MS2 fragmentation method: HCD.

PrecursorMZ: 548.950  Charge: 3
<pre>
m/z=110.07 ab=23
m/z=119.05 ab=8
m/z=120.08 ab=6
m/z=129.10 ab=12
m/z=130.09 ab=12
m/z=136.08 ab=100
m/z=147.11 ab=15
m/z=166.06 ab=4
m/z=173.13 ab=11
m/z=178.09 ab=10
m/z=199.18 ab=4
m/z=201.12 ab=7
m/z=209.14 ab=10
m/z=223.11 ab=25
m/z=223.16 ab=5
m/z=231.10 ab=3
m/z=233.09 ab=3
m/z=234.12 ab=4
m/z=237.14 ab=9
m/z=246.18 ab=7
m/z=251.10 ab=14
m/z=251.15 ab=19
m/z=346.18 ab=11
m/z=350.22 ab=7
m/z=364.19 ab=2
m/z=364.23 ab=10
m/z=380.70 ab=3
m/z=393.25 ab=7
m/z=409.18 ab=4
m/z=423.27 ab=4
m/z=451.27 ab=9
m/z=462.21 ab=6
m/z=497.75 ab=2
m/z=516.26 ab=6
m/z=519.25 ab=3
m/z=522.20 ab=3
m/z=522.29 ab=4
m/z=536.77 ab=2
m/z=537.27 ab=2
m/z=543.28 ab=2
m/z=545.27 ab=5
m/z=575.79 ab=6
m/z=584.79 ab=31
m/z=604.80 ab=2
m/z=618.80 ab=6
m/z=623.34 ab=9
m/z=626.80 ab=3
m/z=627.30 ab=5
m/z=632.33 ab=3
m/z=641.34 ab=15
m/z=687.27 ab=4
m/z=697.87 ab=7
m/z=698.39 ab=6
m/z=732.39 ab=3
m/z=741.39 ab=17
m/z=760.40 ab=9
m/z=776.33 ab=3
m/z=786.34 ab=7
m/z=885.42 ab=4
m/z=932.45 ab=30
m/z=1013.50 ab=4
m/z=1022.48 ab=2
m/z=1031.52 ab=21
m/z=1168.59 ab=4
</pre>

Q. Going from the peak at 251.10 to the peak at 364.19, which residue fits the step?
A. A difference of 113.09 is observed; it matches leucine or isoleucine (L/I), residue mass 113.08.

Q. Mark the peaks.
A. y1 +K 147.11 | y2 +V 246.18 | y3 +F 393.25 | y4 +E 522.29 | y5 +T 623.34 | y6 +H 760.40 | y6(2+) 380.70 | y8 +GD 932.45 | y9 +V 1031.52 | y9(2+) 516.26 | y10 +H 1168.59 | y10(2+) 584.79 | y11(2+) +L 641.34 | y12(2+) +I 697.87 | y13(2+) +S 741.39 | b2 +YS 251.10 | b3 +I 364.19 | b11(2+) 626.80 | y1-H2O 129.10 | y1-NH3 130.09 | y9-H2O 1013.50 | y10-H2O(2+) 575.79 | y11-H2O(2+) 632.33 | y13-H2O(2+) 732.39 | b2-H2O 233.09 | b3-H2O 346.18 | a2 223.11 | parent-NH3(3+) 543.28 | internal SI-CO 173.13 | internal SI 201.12 | internal HV-CO 209.14 | internal LH-CO 223.16 | internal TE 231.10 | internal HV 237.14 | internal LH 251.15 | internal LHV 350.22 | internal ILH 364.23 | internal HVGD 409.18 | internal SILH 451.27 | imm(H) 110.07 | imm(F) 120.08 | imm(Y) 136.08 | b11(2+) isotope 627.30

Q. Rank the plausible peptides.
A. YSILHVGDHTEFVK
Certainty: very strong

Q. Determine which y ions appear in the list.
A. y1, y2, y3, y4, y5, y6, y8, y9, y10, y11, y12 and y13.

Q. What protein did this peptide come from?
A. Nuclear receptor coactivator 2 (NCOA2, Q15596), residues 160 to 173.